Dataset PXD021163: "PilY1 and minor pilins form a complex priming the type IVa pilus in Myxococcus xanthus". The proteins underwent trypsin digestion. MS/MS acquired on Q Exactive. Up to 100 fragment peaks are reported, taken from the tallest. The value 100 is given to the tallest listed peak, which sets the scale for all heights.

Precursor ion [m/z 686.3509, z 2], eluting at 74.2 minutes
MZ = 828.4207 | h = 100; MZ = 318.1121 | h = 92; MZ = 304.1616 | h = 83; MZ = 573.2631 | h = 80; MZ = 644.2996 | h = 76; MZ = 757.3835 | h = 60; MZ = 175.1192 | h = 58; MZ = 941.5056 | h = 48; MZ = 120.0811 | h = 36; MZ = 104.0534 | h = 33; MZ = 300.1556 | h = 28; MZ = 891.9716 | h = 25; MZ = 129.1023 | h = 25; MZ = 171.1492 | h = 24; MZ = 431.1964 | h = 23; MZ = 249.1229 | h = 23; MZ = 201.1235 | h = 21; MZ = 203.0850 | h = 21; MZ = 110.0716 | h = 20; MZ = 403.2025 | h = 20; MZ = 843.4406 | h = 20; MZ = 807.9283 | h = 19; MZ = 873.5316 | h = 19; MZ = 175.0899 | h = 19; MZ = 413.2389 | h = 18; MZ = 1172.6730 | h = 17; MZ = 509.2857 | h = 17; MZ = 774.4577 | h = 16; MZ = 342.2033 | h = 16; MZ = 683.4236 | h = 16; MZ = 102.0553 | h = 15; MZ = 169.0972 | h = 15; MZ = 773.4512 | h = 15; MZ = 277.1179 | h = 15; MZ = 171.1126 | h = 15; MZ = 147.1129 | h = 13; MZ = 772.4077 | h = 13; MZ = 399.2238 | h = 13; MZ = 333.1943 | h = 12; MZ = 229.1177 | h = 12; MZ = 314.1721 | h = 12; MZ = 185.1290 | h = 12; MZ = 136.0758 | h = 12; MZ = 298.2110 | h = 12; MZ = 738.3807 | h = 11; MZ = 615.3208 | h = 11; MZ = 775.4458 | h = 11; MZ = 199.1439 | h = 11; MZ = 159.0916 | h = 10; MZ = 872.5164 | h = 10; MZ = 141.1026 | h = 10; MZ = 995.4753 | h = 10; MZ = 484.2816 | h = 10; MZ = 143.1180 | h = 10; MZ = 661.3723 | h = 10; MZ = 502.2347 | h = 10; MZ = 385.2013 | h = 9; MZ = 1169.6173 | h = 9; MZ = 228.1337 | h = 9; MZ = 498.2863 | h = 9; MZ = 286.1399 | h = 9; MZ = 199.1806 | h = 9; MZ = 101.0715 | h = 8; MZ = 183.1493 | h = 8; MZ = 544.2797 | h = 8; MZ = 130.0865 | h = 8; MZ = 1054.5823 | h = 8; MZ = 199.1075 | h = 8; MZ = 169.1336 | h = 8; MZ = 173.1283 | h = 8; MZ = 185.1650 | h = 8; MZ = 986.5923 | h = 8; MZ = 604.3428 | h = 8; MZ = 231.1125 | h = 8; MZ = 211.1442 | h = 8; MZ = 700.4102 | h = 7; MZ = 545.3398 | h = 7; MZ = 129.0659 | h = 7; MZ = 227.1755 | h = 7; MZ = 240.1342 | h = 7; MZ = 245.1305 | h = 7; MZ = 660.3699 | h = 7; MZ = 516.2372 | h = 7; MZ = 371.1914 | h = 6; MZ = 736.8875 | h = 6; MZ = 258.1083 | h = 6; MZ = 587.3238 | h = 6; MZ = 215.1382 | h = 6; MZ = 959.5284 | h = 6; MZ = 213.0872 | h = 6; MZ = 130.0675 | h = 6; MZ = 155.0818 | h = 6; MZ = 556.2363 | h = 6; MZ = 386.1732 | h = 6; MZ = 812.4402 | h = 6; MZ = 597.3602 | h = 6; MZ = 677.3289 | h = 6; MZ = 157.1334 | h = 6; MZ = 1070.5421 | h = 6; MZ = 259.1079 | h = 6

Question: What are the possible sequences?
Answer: MADLLALAGPDER - high

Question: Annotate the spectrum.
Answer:
* 175.12 = y1
* 304.16 = y2
* 516.24 = y4
* 573.26 = y5
* 644.30 = y6
* 757.38 = y7
* 828.42 = y8
* 941.51 = y9
* 1054.58 = y10
* 1169.62 = y11
* 203.09 = b2
* 318.11 = b3
* 431.20 = b4
* 544.28 = b5
* 615.32 = b6
* 556.24 = y5-NH3
* 175.09 = a2
* 403.20 = a4
* 587.32 = a6
* 101.07 = int(AG-CO)
* 129.07 = int(AG)
* 155.08 = int(GP)
* 157.13 = int(LA-CO)
* 185.13 = int(LA)
* 199.18 = int(LL-CO)
* 201.12 = int(DL-CO)
* 213.09 = int(PD)
* 227.18 = int(LL)
* 229.12 = int(DL)
* 298.21 = int(LLA)
* 300.16 = int(ADL)
* 342.20 = int(DLL)
* 413.24 = int(ADLL)
* 102.06 = imm. E
* 104.05 = imm. M
Looks chimeric with: VVDALVIDTVAVR, 2+, precursor 685.41. Ions: b2 199.14, b3 314.17, y5 545.34, b6 597.36, y6 660.37, y7 773.45, y8 872.52